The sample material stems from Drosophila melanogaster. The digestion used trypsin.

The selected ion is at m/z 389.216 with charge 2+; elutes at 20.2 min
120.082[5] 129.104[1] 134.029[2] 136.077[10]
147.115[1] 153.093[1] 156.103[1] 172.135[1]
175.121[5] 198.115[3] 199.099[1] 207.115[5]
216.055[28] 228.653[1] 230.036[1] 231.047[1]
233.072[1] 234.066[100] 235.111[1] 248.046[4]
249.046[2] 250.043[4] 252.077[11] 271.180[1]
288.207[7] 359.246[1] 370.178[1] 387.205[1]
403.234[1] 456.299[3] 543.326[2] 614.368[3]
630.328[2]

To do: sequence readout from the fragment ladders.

For the precursor at m/z 389.216 in charge state 2+, the neutral mass is 776.417 Da.

y ions, from the C-terminus, starting at water plus a proton (19.018):
y1 175.121: +156.103 = R
y2 288.207: +113.086 = L/I
y3 359.246: +71.039 = A
y4 456.299: +97.053 = P
y6 614.368: +158.069 = possibly A + S, or G + T
Mass difference, last y ion to MH+: 163.06 = Y

So far the sequence reads Y(158.069 Da)PALR, with masses in place of the unread parts. Leu and Ile weigh the same, so both are written L.

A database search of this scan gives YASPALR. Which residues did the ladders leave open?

The gap of 158.069 is AS, calculated 158.069.
Its calculated mass is 776.418 Da, and the precursor gives 776.417.

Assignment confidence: 0.99
Fragment ions: {"136.077": "imm(Y)", "175.121": "y1", "207.115": "a2", "228.653": "y4^2", "235.111": "b2", "271.180": "y2-NH3", "288.207": "y2", "359.246": "y3", "456.299": "y4", "614.368": "y6"}